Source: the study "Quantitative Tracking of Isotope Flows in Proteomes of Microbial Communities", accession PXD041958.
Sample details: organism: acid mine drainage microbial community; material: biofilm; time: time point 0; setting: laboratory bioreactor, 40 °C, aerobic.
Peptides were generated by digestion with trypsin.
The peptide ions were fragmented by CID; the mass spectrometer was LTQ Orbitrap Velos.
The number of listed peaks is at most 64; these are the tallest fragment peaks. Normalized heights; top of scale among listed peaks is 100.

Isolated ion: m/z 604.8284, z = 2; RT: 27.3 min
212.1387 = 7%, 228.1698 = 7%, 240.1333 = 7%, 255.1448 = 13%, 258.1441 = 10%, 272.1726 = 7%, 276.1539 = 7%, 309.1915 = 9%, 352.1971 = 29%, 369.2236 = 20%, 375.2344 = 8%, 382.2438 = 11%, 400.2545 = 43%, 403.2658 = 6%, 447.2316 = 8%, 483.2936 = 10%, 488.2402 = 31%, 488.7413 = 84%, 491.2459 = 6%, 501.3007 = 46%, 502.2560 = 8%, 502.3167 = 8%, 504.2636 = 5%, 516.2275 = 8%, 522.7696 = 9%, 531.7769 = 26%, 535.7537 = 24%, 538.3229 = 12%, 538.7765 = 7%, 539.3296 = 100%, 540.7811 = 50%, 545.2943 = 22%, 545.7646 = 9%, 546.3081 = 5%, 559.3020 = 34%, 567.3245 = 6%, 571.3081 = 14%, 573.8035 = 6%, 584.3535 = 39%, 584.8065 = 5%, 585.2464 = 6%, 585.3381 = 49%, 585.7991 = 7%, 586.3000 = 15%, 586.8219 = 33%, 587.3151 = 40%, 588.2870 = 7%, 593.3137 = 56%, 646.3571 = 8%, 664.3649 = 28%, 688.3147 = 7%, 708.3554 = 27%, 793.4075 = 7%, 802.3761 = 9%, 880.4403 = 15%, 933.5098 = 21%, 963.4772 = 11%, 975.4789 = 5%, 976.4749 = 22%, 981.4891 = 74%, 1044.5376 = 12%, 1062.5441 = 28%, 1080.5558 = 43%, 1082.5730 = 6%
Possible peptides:
  KVTSQ(deam)YPKEK | 99%
Modified residues: deamidation on Q5
Chemical formula: C54H89N13O18
Bonds covered: 8 of 9
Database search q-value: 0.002
Assignments: 228.1698 [b2]; 258.1441 [y2-H2O]; 276.1539 [y2]; 483.2936 [y4-H2O]; 491.2459 [y8^2+]; 501.3007 [y4]; 522.7696 [b9-H2O^2+]; 531.7769 [b9^2+]; 540.7811 [y9^2+]; 545.2943 [b5]; 646.3571 [y5-H2O]; 664.3649 [y5]; 708.3554 [b6]; 793.4075 [y6]; 880.4403 [y7]; 933.5098 [b8]; 963.4772 [y8-H2O]; 981.4891 [y8]; 1044.5376 [b9-H2O]; 1062.5441 [b9]; 1080.5558 [y9]